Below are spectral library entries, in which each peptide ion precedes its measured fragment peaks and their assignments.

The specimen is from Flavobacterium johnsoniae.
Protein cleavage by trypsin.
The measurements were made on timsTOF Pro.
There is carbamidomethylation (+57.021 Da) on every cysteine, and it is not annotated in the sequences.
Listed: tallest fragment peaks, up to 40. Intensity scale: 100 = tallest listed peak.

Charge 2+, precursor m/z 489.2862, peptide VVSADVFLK
260.196 (2) y2
274.103 (3) internal-SAD
274.166 (4)
299.175 (3)
346.177 (3)
355.159 (2)
356.168 (3)
373.173 (3) internal-VSAD
374.176 (4)
383.156 (2)
387.193 (3)
399.146 (2)
405.221 (2)
407.257 (4)
407.268 (5) y3
413.236 (3)
454.233 (2) b5-H2O
457.205 (3)
458.262 (2)
474.867 (3)
480.283 (4) prec-H2O++
502.230 (4)
506.330 (6) y4
520.242 (7)
521.280 (3)
546.292 (2)
562.247 (2)
621.328 (2)
621.354 (6)
621.366 (5) y5
622.387 (2)
633.310 (3)
633.326 (2)
692.395 (9) y6
712.297 (2)
779.428 (100) y7
860.480 (4) y8-H2O
878.498 (20) y8
879.520 (2)
881.517 (2)
Conf.: 99%

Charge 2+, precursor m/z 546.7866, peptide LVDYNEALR
255.142 (10)
271.175 (8) y2-NH3
288.201 (6) y2
316.087 (9)
328.180 (7)
381.209 (7)
402.218 (9)
488.281 (8) y4
490.301 (10)
491.266 (8)
492.214 (9)
502.575 (11)
503.236 (12)
525.200 (6)
537.240 (11)
537.776 (10) prec-H2O++
538.771 (9)
602.329 (5) y5
613.297 (15)
617.305 (11)
641.217 (6)
648.320 (9)
668.352 (7)
696.354 (4)
738.418 (6)
766.385 (7)
767.403 (7)
782.385 (7)
790.877 (7)
795.390 (7)
797.454 (6)
803.507 (5)
845.411 (6)
866.467 (8)
880.418 (100) y7
979.490 (24) y8
996.472 (8)
997.438 (6)
1039.951 (6)
1089.509 (6)
Conf.: 99%